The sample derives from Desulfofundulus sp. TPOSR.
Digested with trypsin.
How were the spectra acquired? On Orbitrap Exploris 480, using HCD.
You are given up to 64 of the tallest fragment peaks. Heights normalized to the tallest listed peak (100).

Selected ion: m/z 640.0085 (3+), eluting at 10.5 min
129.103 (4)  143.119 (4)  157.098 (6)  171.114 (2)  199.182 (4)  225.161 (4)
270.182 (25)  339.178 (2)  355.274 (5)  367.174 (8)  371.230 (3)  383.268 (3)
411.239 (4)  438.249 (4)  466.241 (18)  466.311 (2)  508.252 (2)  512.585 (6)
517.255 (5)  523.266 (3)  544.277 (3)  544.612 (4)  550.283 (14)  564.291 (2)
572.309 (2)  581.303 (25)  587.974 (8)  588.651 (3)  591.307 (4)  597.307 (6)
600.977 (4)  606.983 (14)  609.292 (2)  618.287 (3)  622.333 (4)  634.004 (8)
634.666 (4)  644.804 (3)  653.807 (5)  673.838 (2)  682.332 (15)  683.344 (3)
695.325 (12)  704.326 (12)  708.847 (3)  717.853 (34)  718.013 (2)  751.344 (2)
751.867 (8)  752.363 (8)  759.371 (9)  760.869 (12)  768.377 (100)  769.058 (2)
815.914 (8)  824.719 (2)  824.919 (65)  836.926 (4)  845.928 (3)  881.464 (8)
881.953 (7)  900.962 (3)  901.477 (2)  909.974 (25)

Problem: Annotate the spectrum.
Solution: {"129.103": "a2", "143.119": "internal-GI-28", "157.098": "b2", "171.114": "internal-GI", "270.182": "b3", "355.274": "a4", "367.174": "y6^2", "383.268": "b4", "508.252": "y9-18^2", "517.255": "y9^2", "550.283": "y15^3", "581.303": "y10^2", "587.974": "y16^3", "606.983": "y17^3", "634.004": "precursor-18^3", "682.332": "y12^2", "708.847": "y13-18^2", "717.853": "y13^2", "759.371": "y14-18^2", "768.377": "y14^2", "815.914": "y15-18^2", "824.919": "y15^2", "881.464": "y16^2", "900.962": "y17-18^2", "909.974": "y17^2"}

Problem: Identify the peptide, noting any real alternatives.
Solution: VGILTASDKGSRGEREDK [99%]